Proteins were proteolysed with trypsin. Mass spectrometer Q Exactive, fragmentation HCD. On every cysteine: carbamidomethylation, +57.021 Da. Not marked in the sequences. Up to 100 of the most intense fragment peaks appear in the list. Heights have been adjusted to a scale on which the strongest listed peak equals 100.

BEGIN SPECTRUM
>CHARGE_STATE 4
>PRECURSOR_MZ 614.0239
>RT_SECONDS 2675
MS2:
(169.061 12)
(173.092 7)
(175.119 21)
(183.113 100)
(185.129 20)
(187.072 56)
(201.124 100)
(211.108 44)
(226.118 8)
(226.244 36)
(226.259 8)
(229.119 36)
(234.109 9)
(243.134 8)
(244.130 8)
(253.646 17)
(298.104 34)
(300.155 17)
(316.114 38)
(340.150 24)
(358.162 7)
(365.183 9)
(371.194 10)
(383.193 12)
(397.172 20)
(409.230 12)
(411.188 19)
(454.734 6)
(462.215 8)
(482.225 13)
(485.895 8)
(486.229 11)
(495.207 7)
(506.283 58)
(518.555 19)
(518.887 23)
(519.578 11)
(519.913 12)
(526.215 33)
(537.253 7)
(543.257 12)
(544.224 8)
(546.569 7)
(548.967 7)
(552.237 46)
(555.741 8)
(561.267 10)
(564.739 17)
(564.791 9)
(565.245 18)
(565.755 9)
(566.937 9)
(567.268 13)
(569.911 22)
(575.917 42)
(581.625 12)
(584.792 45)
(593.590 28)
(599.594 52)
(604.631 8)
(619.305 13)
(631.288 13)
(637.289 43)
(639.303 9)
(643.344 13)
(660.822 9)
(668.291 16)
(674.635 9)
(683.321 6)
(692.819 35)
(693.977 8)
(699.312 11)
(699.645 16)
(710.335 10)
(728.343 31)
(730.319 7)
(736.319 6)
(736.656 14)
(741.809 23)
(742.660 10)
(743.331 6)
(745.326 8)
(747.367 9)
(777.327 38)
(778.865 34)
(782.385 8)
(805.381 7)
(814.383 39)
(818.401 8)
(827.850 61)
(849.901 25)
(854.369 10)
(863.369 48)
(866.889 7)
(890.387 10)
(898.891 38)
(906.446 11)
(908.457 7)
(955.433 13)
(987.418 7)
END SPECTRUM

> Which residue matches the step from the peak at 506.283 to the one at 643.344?
Delta = 137.061; match: histidine (H) (residue mass 137.059).

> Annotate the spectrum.
* 175.119 = y1
* 409.230 = y3
* 506.283 = y4
* 253.646 = y4^2
* 643.344 = y5
* 908.457 = y7
* 454.734 = y7^2
* 584.792 = y9^2
* 668.291 = y10^2
* 741.809 = y11^2
* 777.327 = y12^2
* 518.555 = y12^3
* 827.850 = y13^2
* 552.237 = y13^3
* 863.369 = y14^2
* 575.917 = y14^3
* 898.891 = y15^2
* 599.594 = y15^3
* 955.433 = y16^2
* 637.289 = y16^3
* 699.312 = y18^3
* 229.119 = b2
* 358.162 = b3
* 544.224 = b5
* 728.343 = b7
* 619.305 = y10-H3PO4^2
* 692.819 = y11-H3PO4^2
* 745.326 = y12-CH4SO^2
* 778.865 = y13-H3PO4^2
* 814.383 = y14-H3PO4^2
* 854.369 = y14-H2O^2
* 849.901 = y15-H3PO4^2
* 866.889 = y15-CH4SO^2
* 906.446 = y16-H3PO4^2
* 211.108 = b2-H2O
* 340.150 = b3-H2O
* 397.172 = b4-H2O
* 526.215 = b5-H2O
* 639.303 = b6-H2O
* 710.335 = b7-H2O
* 201.124 = a2
* 169.061 = internal EG-H2O
* 173.092 = internal AT
* 185.129 = internal LA
* 187.072 = internal EG
* 226.118 = internal AAT-H2O
* 243.134 = internal EL
* 244.130 = internal AAT
* 298.104 = internal EGE-H2O
* 300.155 = internal GEL
* 316.114 = internal EGE
* 371.194 = internal GELA
* 518.887 = y12^3+i
* 699.645 = y18^3+i

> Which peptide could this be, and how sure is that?
EVEGELAATAM[Oxidation]S[Phospho]PYHQHPPHR
Estimated confidence: firm
Other possibilities: none close

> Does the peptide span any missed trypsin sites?
No missed cleavages.